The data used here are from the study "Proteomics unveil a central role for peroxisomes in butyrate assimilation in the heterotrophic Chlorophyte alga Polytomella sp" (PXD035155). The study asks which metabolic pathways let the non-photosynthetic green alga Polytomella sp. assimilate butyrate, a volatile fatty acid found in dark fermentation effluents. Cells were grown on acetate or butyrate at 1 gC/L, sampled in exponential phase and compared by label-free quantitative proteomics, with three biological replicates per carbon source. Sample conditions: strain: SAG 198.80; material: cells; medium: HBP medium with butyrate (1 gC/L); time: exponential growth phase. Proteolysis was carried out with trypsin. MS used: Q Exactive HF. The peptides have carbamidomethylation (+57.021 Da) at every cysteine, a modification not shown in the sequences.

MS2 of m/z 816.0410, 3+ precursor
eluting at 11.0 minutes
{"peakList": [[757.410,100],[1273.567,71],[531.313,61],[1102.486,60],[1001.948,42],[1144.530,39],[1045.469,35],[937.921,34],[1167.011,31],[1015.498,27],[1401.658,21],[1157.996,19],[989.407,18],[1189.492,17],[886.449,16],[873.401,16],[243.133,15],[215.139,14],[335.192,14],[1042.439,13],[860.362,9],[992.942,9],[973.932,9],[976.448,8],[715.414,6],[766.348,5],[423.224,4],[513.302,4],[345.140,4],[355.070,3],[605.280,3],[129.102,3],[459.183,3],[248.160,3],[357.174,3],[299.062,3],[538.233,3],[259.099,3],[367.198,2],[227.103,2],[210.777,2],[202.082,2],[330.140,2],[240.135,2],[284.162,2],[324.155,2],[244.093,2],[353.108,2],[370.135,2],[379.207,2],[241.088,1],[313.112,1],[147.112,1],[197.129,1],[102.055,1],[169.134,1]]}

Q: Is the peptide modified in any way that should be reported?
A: No modification to report.

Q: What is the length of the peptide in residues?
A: 22 amino acid residues.

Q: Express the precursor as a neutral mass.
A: The expression (m/z − 1.00728) × 3 evaluates to 2445.101 Da.

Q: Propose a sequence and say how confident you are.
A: IENSGAESEQKEEEEPEPVSTK
Match probability: 0.99

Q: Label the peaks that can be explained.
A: 147.11: y_1; 248.16: y_2; 335.19: y_3; 531.31: y_5; 757.41: y_7; 379.21: y_7^2; 886.45: y_8; 1015.50: y_9; 1144.53: y_10; 1273.57: y_11; 1401.66: y_12; 873.40: y_15^2; 937.92: y_16^2; 1001.95: y_18^2; 1045.47: y_19^2; 1102.49: y_20^2; 1167.01: y_21^2; 243.13: b_2; 357.17: b_3; 129.10: y_1-H2O; 513.30: y_5-H2O; 992.94: y_18-H2O^2; 1158.00: y_21-H2O^2; 215.14: a_2; 169.13: PV-CO internal; 197.13: PV internal; 202.08: NS internal; 227.10: EP internal; 244.09: EN internal; 284.16: PVS internal; 324.16: PEP internal; 330.14: NSGA internal; 345.14: SEQ internal; 423.22: PEPV internal; 102.06: imm(E)